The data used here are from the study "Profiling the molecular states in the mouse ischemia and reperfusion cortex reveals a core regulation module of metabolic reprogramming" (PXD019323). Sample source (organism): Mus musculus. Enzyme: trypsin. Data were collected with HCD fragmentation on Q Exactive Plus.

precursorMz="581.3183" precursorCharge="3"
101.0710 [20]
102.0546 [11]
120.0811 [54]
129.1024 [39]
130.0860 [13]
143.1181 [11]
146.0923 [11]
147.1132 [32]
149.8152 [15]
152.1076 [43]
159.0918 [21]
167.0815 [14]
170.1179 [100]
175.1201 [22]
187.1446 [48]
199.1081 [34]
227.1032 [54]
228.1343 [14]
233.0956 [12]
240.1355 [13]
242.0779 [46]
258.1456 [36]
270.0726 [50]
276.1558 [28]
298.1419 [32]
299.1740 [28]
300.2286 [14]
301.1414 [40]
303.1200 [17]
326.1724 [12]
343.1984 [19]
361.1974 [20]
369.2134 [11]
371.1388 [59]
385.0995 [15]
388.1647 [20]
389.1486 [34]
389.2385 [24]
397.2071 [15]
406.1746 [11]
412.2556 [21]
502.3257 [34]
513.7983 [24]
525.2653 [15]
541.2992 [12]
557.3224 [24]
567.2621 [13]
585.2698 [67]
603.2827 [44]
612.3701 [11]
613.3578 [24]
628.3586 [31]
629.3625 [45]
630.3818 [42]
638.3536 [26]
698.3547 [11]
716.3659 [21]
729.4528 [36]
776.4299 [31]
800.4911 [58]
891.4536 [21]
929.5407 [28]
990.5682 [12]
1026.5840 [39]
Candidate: EMQK[+86.0368]LPEAVQLIEK
Match probability: 90%
Modifications: hydroxyisobutyrylation on K4 | Theoretical neutral mass: 1740.9332 Da | Precursor error: -0.1 ppm | Bonds covered: 11 of 13 | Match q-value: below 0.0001 | Source protein: Gamma-soluble NSF attachment protein (Napg, Q9CWZ7) | Stretches of unproven order: E1-Q3
Peak identities: 101.0710 = immonium Q | 102.0546 = a1 | 129.1024 = y1-H2O | 130.0860 = y1-NH3 | 147.1132 = y1 | 233.0956 = a2 | 258.1456 = y2-H2O | 276.1558 = y2 | 298.1419 = int(PEA) | 299.1740 = int(AVQ) | 371.1388 = b3-H2O | 389.1486 = b3 | 389.2385 = y3 | 397.2071 = int(PEAV) | 412.2556 = int(AVQL) | 502.3257 = y4 | 513.7983 = y9(2+) | 525.2653 = int(PEAVQ) | 585.2698 = b4-H2O | 603.2827 = b4 | 612.3701 = y5-H2O | 613.3578 = y5-NH3 | 630.3818 = y5 | 638.3536 = int(PEAVQL) | 698.3547 = b5-H2O | 716.3659 = b5 | 729.4528 = y6 | 800.4911 = y7 | 929.5407 = y8 | 1026.5840 = y9